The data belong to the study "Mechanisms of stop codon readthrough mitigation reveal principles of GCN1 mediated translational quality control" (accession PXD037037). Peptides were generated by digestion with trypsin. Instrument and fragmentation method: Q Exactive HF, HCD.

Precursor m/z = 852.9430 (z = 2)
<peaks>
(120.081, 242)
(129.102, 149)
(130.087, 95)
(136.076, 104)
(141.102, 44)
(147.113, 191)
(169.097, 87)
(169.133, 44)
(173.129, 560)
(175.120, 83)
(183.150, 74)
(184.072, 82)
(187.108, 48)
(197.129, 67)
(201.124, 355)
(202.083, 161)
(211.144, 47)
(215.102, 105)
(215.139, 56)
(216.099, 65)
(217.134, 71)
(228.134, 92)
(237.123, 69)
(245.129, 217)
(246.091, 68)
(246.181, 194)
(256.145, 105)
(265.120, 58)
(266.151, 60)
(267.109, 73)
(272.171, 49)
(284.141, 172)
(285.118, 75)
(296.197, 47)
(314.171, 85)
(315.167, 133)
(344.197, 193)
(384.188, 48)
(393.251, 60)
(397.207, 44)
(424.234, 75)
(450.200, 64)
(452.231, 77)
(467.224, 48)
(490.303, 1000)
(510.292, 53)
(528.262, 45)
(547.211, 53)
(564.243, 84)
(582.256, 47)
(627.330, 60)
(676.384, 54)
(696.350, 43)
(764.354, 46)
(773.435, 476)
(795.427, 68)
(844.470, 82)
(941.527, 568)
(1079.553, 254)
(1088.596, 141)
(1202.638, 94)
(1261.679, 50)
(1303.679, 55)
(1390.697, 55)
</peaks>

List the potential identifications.
SLNSTNFPAPWPFVK (99%)

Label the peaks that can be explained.
imm. F at 120.081; y1-H2O at 129.102; y1-NH3 at 130.087; int PA-CO at 141.102; y1 at 147.113; int PA at 169.097; a2 at 173.129; int NS-H2O at 184.072; b2 at 201.124; int NS at 202.083; int TN at 216.099; int FP-CO at 217.134; int LN at 228.134; int FP at 245.129; y2 at 246.181; int PW-CO at 256.145; int PAP at 266.151; int PW at 284.141; b3 at 315.167; int PFV at 344.197; b4-H2O at 384.188; y3 at 393.251; int STNF at 450.200; int PAPW at 452.231; y4 at 490.303; int PWPF at 528.262; int PWPFV at 627.330; y5 at 676.384; int PAPWPF at 696.350; b7 at 764.354; y6 at 773.435; y7 at 844.470; y8 at 941.527; y9 at 1088.596; y10 at 1202.638; y11 at 1303.679

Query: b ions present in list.
b2, b3 and b7.

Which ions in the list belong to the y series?
y1, y2, y3, y4, y5, y6, y7, y8, y9, y10 and y11.

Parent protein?
Large ribosomal subunit protein mL41 (mrpl-41, P90993, Caenorhabditis elegans), residues 13 to 27.